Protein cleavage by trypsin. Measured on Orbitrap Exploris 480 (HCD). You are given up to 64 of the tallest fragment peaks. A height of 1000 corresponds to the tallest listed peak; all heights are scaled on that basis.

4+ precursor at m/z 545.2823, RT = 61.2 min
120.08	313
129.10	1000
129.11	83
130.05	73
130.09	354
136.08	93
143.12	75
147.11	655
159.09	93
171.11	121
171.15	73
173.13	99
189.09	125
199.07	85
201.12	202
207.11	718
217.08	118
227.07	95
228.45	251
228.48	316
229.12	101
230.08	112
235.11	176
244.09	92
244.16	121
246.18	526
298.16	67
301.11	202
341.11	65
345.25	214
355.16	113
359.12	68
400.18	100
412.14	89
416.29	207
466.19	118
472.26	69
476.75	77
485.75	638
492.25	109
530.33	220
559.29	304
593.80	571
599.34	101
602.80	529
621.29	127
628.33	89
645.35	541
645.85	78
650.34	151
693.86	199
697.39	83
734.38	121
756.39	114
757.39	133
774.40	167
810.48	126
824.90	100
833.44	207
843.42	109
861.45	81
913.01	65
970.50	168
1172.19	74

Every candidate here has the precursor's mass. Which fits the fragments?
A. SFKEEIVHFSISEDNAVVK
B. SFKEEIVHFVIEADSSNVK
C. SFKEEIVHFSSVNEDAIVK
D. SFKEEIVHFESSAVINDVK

A, that is, SFKEEIVHFSISEDNAVVK.

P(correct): 99%
Peaks accounted for:
147.11,y1
246.18,y2
345.25,y3
173.13,y3²⁺
416.29,y4
530.33,y5
645.35,y6
774.40,y7
861.45,y8
235.11,b2
492.25,b4
621.29,b5
734.38,b6
833.44,b7
970.50,b8
485.75,b8²⁺
559.29,b9²⁺
602.80,b10²⁺
824.90,b14²⁺
129.10,y1-H2O
130.09,y1-NH3
628.33,y6-NH3
756.39,y7-H2O
757.39,y7-NH3
843.42,y8-H2O
476.75,b8-H2O²⁺
593.80,b10-H2O²⁺
650.34,b11-H2O²⁺
693.86,b12-H2O²⁺
207.11,a2
143.12,int AV-CO
171.11,int AV
189.09,int SE-CO
199.07,int SE-H2O
201.12,int SI
217.08,int SE
230.08,int DN
301.11,int DNA
341.11,int EDN-H2O
359.12,int EDN
400.18,int DNAV
120.08,imm. F